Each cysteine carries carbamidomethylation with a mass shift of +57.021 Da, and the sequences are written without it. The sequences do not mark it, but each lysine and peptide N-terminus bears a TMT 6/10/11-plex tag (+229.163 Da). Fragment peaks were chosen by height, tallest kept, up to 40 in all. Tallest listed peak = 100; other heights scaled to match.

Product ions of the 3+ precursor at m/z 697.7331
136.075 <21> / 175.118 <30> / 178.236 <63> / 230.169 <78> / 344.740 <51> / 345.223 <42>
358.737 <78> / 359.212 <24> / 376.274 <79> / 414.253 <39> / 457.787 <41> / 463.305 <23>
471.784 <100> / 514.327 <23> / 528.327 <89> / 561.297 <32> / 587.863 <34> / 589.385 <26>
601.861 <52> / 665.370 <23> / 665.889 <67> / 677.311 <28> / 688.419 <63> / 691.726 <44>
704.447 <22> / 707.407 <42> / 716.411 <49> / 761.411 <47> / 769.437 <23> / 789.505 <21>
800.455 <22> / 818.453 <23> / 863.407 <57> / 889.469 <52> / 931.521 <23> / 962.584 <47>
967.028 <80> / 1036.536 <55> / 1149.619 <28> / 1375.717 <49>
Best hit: KEPELFQTVSEGLR (99%)
Modifications: only the fixed ones | Chemical formula: C88[13C]8H157N21[15N]2O28 | Precursor error: -0.1 ppm | Intensity explained: 53% | Measured neutral mass: 2090.177 Da
Matched peaks: 175.12 (y1); 230.17 (whole tag); 345.22 (y3); 358.74 (b2 2+); 471.78 (b4 2+); 528.33 (b5 2+); 561.30 (y5); 601.86 (b6 2+); 665.89 (b7 2+); 691.73 (prec-H2O 3+); 707.41 (b8-H2O 2+); 716.41 (b8 2+); 761.41 (y7); 800.46 (b10-H2O 2+); 889.47 (y8); 1036.54 (y9); 1149.62 (y10); 1375.72 (y12)

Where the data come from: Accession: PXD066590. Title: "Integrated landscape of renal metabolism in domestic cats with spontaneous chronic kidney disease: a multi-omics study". Species of origin: Felis catus. Conditions of this sample: material: kidney cortex. The proteins had been digested by trypsin. Analysis was carried out on Orbitrap Fusion Lumos.